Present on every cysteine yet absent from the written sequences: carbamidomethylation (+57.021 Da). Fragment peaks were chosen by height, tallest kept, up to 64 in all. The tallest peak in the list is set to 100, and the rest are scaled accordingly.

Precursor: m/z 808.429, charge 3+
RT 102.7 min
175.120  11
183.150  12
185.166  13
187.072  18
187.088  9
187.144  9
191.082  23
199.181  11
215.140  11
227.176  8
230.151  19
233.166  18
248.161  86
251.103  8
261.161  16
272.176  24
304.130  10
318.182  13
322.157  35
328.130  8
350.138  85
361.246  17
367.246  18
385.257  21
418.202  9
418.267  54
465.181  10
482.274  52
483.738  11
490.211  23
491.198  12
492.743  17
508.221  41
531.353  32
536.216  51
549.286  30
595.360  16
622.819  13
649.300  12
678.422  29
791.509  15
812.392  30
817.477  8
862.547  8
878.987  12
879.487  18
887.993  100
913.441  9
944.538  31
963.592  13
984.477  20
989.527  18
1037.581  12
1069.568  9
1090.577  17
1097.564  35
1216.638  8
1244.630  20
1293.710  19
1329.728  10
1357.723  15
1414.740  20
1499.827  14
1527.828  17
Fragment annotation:
248.16  y(2)
361.25  y(3)
418.27  y(4)
531.35  y(5)
678.42  y(6)
791.51  y(7)
862.55  y(8)
963.59  y(9)
887.99  y(16)^2
944.54  y(17)^2
1037.58  y(18)^2
187.07  b(2)
350.14  b(3)
536.22  b(4)
649.30  b(5)
230.15  y(2)-18
878.99  y(16)-18^2
879.49  y(16)-17^2
508.22  a(4)
187.14  internal IT-28
215.14  internal IT
233.17  internal LF-28
261.16  internal LF
318.18  internal FLG
367.25  internal PIR
465.18  internal DYW
Assignment: ADYWIPIRNN[+0.9840]TDTALFLGITK (uncertain, 50%); or ADYWIPIRN[+0.9840]NTDTALFLGITK (uncertain, 45%)
Protein match: Nitrite oxidoreductase subunit A (narG, Q1PZD8)
Residues: 344-364
Organism: Kuenenia stuttgartiensis
Measured neutral mass: 2422.265 Da

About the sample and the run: The study's record names Candidatus Kuenenia stuttgartensis and Candidatus Brocadia sapporoensis. Cleavage enzyme: trypsin. Precursors were fragmented using HCD; instrument: Q Exactive.